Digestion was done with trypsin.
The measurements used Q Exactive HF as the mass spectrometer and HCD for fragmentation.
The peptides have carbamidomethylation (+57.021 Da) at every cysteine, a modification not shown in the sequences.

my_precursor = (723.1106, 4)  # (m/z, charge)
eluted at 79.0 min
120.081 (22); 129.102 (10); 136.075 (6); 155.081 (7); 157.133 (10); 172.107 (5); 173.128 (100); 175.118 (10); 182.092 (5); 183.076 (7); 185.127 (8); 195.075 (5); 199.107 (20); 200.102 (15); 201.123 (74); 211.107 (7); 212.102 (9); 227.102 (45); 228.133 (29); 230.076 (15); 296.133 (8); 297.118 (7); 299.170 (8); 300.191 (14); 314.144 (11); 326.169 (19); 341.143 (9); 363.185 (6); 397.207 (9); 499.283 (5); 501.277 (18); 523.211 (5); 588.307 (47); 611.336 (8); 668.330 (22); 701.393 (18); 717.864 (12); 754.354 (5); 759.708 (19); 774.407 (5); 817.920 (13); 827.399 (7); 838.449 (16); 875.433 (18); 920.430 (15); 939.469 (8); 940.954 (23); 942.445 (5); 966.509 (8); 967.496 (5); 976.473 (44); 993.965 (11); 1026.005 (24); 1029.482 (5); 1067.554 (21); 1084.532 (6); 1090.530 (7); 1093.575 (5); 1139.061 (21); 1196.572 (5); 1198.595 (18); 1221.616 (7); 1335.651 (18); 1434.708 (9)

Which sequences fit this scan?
{"SLVQANPEVAMDSIVHMTQHISPTQR": "99%"}

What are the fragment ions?
| m/z | ion |
|---|---|
| 175.118 | y1 |
| 501.277 | y4 |
| 588.307 | y5 |
| 701.393 | y6 |
| 838.449 | y7 |
| 966.509 | y8 |
| 1067.554 | y9 |
| 1198.595 | y10 |
| 1335.651 | y11 |
| 668.330 | y11(2+) |
| 1434.708 | y12 |
| 717.864 | y12(2+) |
| 774.407 | y13(2+) |
| 817.920 | y14(2+) |
| 875.433 | y15(2+) |
| 940.954 | y16(2+) |
| 976.473 | y17(2+) |
| 1026.005 | y18(2+) |
| 1090.530 | y19(2+) |
| 1139.061 | y20(2+) |
| 759.708 | y20(3+) |
| 201.123 | b2 |
| 300.191 | b3 |
| 499.283 | b5 |
| 173.128 | a2 |
| 172.107 | internal-QA-CO |
| 199.107 | internal-PT |
| 200.102 | internal-QA |
| 212.102 | internal-NP |
| 227.102 | internal-PE |
| 228.133 | internal-VQ |
| 299.170 | internal-VQA |
| 314.144 | internal-QAN |
| 326.169 | internal-PEV |
| 341.143 | internal-NPE |
| 397.207 | internal-PEVA |

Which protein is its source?
Acetyl-CoA carboxylase 1 (Acaca, Q5SWU9), residues 2305 to 2330.

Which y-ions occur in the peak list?
y1, y4, y5, y6, y7, y8, y9, y10, y11, y12, y13, y14, y15, y16, y17, y18, y19 and y20.

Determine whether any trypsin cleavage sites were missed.
Zero missed sites.

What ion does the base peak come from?
mz=173.128; ion=a2; description=the first 2 residues (SL), charge 1+, minus CO